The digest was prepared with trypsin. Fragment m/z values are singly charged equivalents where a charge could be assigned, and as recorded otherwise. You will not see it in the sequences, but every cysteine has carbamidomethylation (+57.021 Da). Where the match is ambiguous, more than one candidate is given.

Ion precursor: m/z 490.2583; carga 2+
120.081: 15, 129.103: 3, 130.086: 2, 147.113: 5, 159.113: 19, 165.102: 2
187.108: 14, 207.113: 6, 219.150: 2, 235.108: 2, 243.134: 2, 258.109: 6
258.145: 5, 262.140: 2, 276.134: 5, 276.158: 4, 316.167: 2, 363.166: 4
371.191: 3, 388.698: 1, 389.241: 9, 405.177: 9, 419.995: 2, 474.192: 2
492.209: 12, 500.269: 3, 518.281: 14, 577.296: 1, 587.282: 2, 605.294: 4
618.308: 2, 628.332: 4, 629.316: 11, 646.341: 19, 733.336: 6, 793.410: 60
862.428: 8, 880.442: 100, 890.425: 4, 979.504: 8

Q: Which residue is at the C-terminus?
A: Lysine, K.

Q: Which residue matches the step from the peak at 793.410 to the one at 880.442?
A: With a residue mass of 87.032, serine (S) matches the gap of 87.032.

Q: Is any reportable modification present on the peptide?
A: Nope.

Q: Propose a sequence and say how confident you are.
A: VSFQEIEK, probability 0.99

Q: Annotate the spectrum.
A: 147.113 y1; 276.158 y2; 389.241 y3; 518.281 y4; 646.341 y5; 793.410 y6; 880.442 y7; 187.108 b2; 129.103 y1-H2O; 130.086 y1-NH3; 258.145 y2-H2O; 500.269 y4-H2O; 628.332 y5-H2O; 629.316 y5-NH3; 388.698 y6-NH3(2+); 862.428 y7-H2O; 316.167 b3-H2O; 159.113 a2; 979.504 precursor; 207.113 int(SF-CO); 235.108 int(SF); 243.134 int(EI); 258.109 int(QE); 276.134 int(FQ); 363.166 int(SFQ); 371.191 int(QEI); 405.177 int(FQE); 492.209 int(SFQE); 120.081 immonium F

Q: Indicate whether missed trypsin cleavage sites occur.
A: The peptide contains none.

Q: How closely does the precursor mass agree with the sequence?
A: Error -0.2 ppm vs. calculated m/z 490.2584.

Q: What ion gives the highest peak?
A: m/z 880.442 is identified as y7, representing the last 7 residues (SFQEIEK), charge 1+.